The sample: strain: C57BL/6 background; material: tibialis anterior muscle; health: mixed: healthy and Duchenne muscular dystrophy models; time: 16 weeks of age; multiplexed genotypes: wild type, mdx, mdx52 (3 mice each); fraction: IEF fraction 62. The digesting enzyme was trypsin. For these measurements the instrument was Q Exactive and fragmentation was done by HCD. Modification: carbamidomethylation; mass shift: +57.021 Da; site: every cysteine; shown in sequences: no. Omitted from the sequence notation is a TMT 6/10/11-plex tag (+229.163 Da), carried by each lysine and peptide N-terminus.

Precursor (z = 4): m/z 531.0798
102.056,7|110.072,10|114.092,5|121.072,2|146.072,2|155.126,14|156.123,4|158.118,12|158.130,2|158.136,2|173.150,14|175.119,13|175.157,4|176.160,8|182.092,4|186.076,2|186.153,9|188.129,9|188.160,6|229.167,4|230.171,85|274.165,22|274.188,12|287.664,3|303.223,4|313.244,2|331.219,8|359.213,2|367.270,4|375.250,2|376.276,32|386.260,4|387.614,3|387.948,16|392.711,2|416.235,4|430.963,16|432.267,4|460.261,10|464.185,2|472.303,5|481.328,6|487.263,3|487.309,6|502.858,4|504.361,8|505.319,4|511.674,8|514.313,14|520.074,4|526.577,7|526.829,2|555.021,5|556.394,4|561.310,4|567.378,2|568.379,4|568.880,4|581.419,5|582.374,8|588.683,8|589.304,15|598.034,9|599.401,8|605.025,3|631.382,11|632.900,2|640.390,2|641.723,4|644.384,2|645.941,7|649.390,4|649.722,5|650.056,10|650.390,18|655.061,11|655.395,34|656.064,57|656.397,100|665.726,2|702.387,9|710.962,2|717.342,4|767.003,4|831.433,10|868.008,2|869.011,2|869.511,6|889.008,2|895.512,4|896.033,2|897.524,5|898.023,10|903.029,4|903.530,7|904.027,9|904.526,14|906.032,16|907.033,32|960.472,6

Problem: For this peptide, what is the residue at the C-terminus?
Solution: K, that is, lysine.

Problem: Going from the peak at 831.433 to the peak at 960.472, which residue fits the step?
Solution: The interval measures 129.039 and matches glutamate (E), residue mass 129.043.

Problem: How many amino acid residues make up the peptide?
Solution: Residue count: 10.

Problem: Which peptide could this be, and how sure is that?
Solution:
1) TEELEEAKKK - near certain

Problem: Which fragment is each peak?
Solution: 376.276 y1 +K, 367.270 y2²⁺ +K, 581.419 y4²⁺ +AK, 387.948 y4³⁺, 645.941 y5²⁺ +E, 430.963 y5³⁺, 767.003 y7²⁺ +LE, 511.674 y7³⁺, 331.219 b1 +T, 460.261 b2 +E, 589.304 b3 +E, 702.387 b4 +L, 831.433 b5 +E, 960.472 b6 +E, 303.223 a1, 432.267 a2, 561.310 a3, 526.577 precursor-H2O⁴⁺, 102.056 Imm-E, 230.171 whole tag, 526.829 precursor-H2O⁴⁺ 13C

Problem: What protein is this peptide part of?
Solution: Myosin-2 (Myh2, G3UW82), residues 1390 to 1399; it is shared, with other genes numbering 8.

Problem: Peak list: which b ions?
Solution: b1, b2, b3, b4, b5 and b6.

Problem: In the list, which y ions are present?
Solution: y1, y2, y4, y5 and y7.

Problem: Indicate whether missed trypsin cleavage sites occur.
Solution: The count is 2, after K8 and K9.